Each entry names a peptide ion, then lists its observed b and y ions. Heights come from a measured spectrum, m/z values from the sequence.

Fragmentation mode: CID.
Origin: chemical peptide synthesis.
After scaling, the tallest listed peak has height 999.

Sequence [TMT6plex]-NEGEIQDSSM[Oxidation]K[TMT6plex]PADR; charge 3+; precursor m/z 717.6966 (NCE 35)
pk 458.236 100 (y4)
pk 473.256 100 (b2)
pk 568.800 799 (y8++)
pk 659.320 200 (b4)
pk 690.343 500 (y10++)
pk 746.885 100 (y11++)
pk 815.494 200 (y5)
pk 839.917 100 (y13++)
pk 847.427 200 (b11++)
pk 988.985 999 (b14++)
pk 1015.489 799 (b7)

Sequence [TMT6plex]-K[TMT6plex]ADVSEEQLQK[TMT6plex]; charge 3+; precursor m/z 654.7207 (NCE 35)
pk 294.218 10 (b1++)
pk 329.736 30 (b2++)
pk 376.276 230 (y1)
pk 387.250 739 (b3++)
pk 436.784 60 (b4++)
pk 437.763 10 (y5++)
pk 480.300 110 (b5++)
pk 504.334 509 (y2)
pk 544.821 300 (b6++)
pk 545.801 50 (y7++)
pk 587.428 40 (b1)
pk 595.335 130 (y8++)
pk 609.343 569 (b7++)
pk 617.418 430 (y3)
pk 673.372 999 (b8++)
pk 729.914 490 (b9++)
pk 745.477 150 (y4)
pk 773.492 50 (b3)
pk 793.943 250 (b10++)
pk 872.561 30 (b4)
pk 874.520 90 (y5)
pk 959.593 30 (b5)
pk 1003.562 30 (y6)
pk 1088.635 30 (b6)
pk 1090.594 40 (y7)
pk 1189.663 160 (y8)
pk 1217.678 40 (b7)
pk 1345.736 20 (b8)
pk 1458.820 10 (b9)

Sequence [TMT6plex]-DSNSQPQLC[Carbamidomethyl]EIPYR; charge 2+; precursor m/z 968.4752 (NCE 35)
pk 345.197 130 (b1)
pk 432.229 50 (b2)
pk 435.235 260 (y3)
pk 546.272 120 (b3)
pk 548.319 340 (y4)
pk 633.304 140 (b4)
pk 677.362 60 (y5)
pk 761.363 699 (b5)
pk 837.392 170 (y6)
pk 858.415 30 (b6)
pk 950.476 180 (y7)
pk 986.474 100 (b7)
pk 1078.535 40 (y8)
pk 1099.558 130 (b8)
pk 1175.588 999 (y9)
pk 1259.589 50 (b9)
pk 1303.646 90 (y10)
pk 1388.631 370 (b10)
pk 1390.678 140 (y11)
pk 1501.715 380 (b11)
pk 1504.721 60 (y12)
pk 1591.753 250 (y13)
pk 1761.832 70 (b13)

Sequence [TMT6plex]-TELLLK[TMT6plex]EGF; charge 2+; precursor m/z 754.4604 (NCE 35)
pk 331.218 80 (b1)
pk 460.260 300 (b2)
pk 524.834 10 (y7++)
pk 573.345 250 (b3)
pk 578.889 490 (b6++)
pk 589.355 100 (y8++)
pk 643.410 999 (b7++)
pk 671.921 500 (b8++)
pk 686.429 340 (b4)
pk 709.408 350 (y4)
pk 799.513 210 (b5)
pk 822.492 340 (y5)
pk 935.576 260 (y6)
pk 1048.660 290 (y7)
pk 1177.703 140 (y8)

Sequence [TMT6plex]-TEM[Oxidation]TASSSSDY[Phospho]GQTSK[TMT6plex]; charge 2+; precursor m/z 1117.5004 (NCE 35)
pk 331.218 40 (b1)
pk 376.276 190 (y1)
pk 460.260 280 (b2)
pk 463.308 220 (y2)
pk 564.355 200 (y3)
pk 607.296 100 (b3)
pk 692.414 50 (y4)
pk 708.344 150 (b4)
pk 749.435 240 (y5)
pk 763.832 20 (y12++)
pk 779.381 350 (b5)
pk 866.413 230 (b6)
pk 953.445 200 (b7)
pk 992.465 999 (y6)
pk 1040.477 250 (b8)
pk 1107.492 70 (y7)
pk 1194.524 260 (y8)
pk 1242.536 729 (b10)
pk 1281.556 190 (y9)
pk 1368.588 240 (y10)
pk 1455.620 320 (y11)
pk 1485.565 60 (b11)
pk 1526.657 150 (y12)
pk 1542.587 30 (b12)
pk 1627.705 130 (y13)
pk 1670.645 60 (b13)
pk 1771.693 20 (b14)
pk 1774.740 70 (y14)
pk 1858.725 10 (b15)
pk 1903.783 10 (y15)

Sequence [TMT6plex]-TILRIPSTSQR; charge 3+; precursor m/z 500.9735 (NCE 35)
pk 175.119 161 (y1)
pk 303.178 34 (y2)
pk 331.218 69 (b1)
pk 338.175 299 (y6++)
pk 357.247 919 (b4++)
pk 390.210 46 (y3)
pk 394.717 34 (y7++)
pk 413.789 184 (b5++)
pk 444.302 253 (b2)
pk 462.316 23 (b6++)
pk 472.767 57 (y8++)
pk 491.257 299 (y4)
pk 505.832 23 (b7++)
pk 529.309 69 (y9++)
pk 556.355 218 (b8++)
pk 557.386 253 (b3)
pk 578.289 207 (y5)
pk 585.851 230 (y10++)
pk 599.871 368 (b9++)
pk 663.901 999 (b10++)
pk 675.342 930 (y6)
pk 788.426 264 (y7)

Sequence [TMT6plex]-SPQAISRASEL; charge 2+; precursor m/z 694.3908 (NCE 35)
pk 288.161 10 (y5++)
pk 317.202 390 (b1)
pk 485.288 180 (b7++)
pk 520.806 40 (b8++)
pk 536.293 60 (y10++)
pk 542.314 120 (b3)
pk 564.322 130 (b9++)
pk 575.315 30 (y5)
pk 613.351 270 (b4)
pk 628.843 999 (b10++)
pk 662.347 170 (y6)
pk 726.435 320 (b5)
pk 775.431 90 (y7)
pk 813.467 80 (b6)
pk 846.468 140 (y8)
pk 974.527 40 (y9)
pk 1071.579 999 (y10)

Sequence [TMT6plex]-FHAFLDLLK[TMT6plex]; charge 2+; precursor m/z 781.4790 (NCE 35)
pk 359.239 20 (y4++)
pk 376.276 529 (y1)
pk 377.239 350 (b1)
pk 480.761 50 (b6++)
pk 489.360 230 (y2)
pk 514.298 300 (b2)
pk 524.834 20 (y7++)
pk 537.303 20 (b7++)
pk 585.335 300 (b3)
pk 593.845 100 (b8++)
pk 602.444 999 (y3)
pk 717.471 350 (y4)
pk 732.403 280 (b4)
pk 830.555 250 (y5)
pk 845.487 190 (b5)
pk 960.514 789 (b6)
pk 977.623 410 (y6)
pk 1048.660 410 (y7)
pk 1073.598 150 (b7)
pk 1185.719 410 (y8)
pk 1186.682 410 (b8)

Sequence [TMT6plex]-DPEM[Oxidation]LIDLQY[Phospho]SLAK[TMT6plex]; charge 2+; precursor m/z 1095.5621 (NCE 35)
pk 345.197 470 (b1)
pk 376.276 260 (y1)
pk 442.250 30 (b2)
pk 447.313 130 (y2)
pk 560.397 60 (y3)
pk 571.292 180 (b3)
pk 623.818 20 (y8++)
pk 647.429 140 (y4)
pk 680.360 20 (y9++)
pk 718.328 80 (b4)
pk 736.902 20 (y10++)
pk 810.419 30 (y11++)
pk 831.412 170 (b5)
pk 874.941 10 (y12++)
pk 890.459 190 (y5)
pk 923.467 140 (y13++)
pk 944.496 380 (b6)
pk 1018.517 170 (y6)
pk 1059.523 999 (b7)
pk 1131.601 839 (y7)
pk 1172.607 160 (b8)
pk 1246.628 599 (y8)
pk 1300.666 110 (b9)
pk 1359.712 220 (y9)
pk 1472.796 140 (y10)
pk 1543.695 50 (b10)
pk 1619.832 100 (y11)
pk 1630.727 10 (b11)
pk 1743.811 40 (b12)
pk 1748.874 70 (y12)
pk 1814.849 140 (b13)
pk 1845.927 420 (y13)

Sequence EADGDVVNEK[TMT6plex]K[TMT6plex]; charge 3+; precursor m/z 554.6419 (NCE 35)
pk 201.087 10 (b2)
pk 367.270 280 (y2++)
pk 376.276 210 (y1)
pk 431.792 260 (y3++)
pk 488.162 140 (b5)
pk 488.813 999 (y4++)
pk 538.347 819 (y5++)
pk 587.231 70 (b6)
pk 587.882 480 (y6++)
pk 643.825 60 (b10++)
pk 645.395 90 (y7++)
pk 673.906 140 (y8++)
pk 686.299 60 (b7)
pk 731.419 270 (y9++)
pk 766.938 10 (y10++)

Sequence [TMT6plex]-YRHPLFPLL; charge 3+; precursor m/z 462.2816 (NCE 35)
pk 342.239 20 (y3)
pk 343.700 10 (b3++)
pk 418.755 40 (y7++)
pk 448.769 70 (b5++)
pk 489.307 20 (y4)
pk 522.303 180 (b6++)
pk 570.829 10 (b7++)
pk 627.371 999 (b8++)

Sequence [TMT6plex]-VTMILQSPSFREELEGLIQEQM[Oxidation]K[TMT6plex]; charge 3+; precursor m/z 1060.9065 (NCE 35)
pk 376.276 200 (y1)
pk 430.286 200 (b2)
pk 561.327 200 (b3)
pk 674.411 599 (b4)
pk 787.495 400 (b5)
pk 874.466 599 (b13++)
pk 908.471 400 (y5)
pk 915.553 400 (b6)
pk 931.008 200 (b14++)
pk 995.529 999 (b15++)
pk 1002.586 599 (b7)
pk 1021.555 400 (y6)
pk 1024.040 400 (b16++)
pk 1041.541 400 (y15++)
pk 1080.582 599 (b17++)
pk 1090.067 200 (y16++)
pk 1133.583 400 (y17++)
pk 1137.124 799 (b18++)
pk 1191.661 200 (y8)
pk 1197.612 200 (y18++)
pk 1201.154 400 (b19++)
pk 1254.154 599 (y19++)
pk 1265.675 599 (b20++)
pk 1310.696 200 (y20++)
pk 1329.704 400 (b21++)
pk 1376.217 200 (y21++)
pk 1403.222 400 (b22++)
pk 1426.740 599 (y22++)

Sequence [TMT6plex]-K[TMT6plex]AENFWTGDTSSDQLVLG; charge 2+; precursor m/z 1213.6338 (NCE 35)
pk 587.428 30 (b1)
pk 658.465 10 (b2)
pk 754.401 180 (b9++)
pk 787.508 40 (b3)
pk 804.925 40 (b10++)
pk 848.441 30 (b11++)
pk 891.957 20 (b12++)
pk 901.551 50 (b4)
pk 949.470 270 (b13++)
pk 1013.500 350 (b14++)
pk 1048.619 140 (b5)
pk 1070.042 450 (b15++)
pk 1119.576 999 (b16++)
pk 1176.118 120 (b17++)
pk 1234.698 80 (b6)
pk 1335.746 60 (b7)
pk 1392.768 20 (b8)
pk 1507.795 110 (b9)
pk 1608.842 20 (b10)
pk 1695.874 10 (b11)
pk 1897.933 20 (b13)

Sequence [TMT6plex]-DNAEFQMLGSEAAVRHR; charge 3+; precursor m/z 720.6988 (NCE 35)
pk 312.178 70 (y2)
pk 319.696 20 (y5++)
pk 345.197 90 (b1)
pk 355.214 120 (y6++)
pk 419.736 10 (y7++)
pk 459.240 50 (b2)
pk 463.252 20 (y8++)
pk 491.762 10 (y9++)
pk 530.277 110 (b3)
pk 548.305 40 (y10++)
pk 567.347 20 (y4)
pk 613.825 60 (y11++)
pk 638.385 60 (y5)
pk 659.320 539 (b4)
pk 677.854 40 (y12++)
pk 709.422 120 (y6)
pk 751.388 270 (y13++)
pk 806.388 110 (b5)
pk 815.910 30 (y14++)
pk 838.464 20 (y7)
pk 851.428 100 (y15++)
pk 908.450 420 (y16++)
pk 925.496 509 (y8)
pk 934.447 390 (b6)
pk 982.518 70 (y9)
pk 993.489 999 (b16++)
pk 1065.487 200 (b7)
pk 1095.602 20 (y10)
pk 1178.571 80 (b8)
pk 1235.593 10 (b9)
pk 1451.667 40 (b11)
pk 1692.810 10 (b14)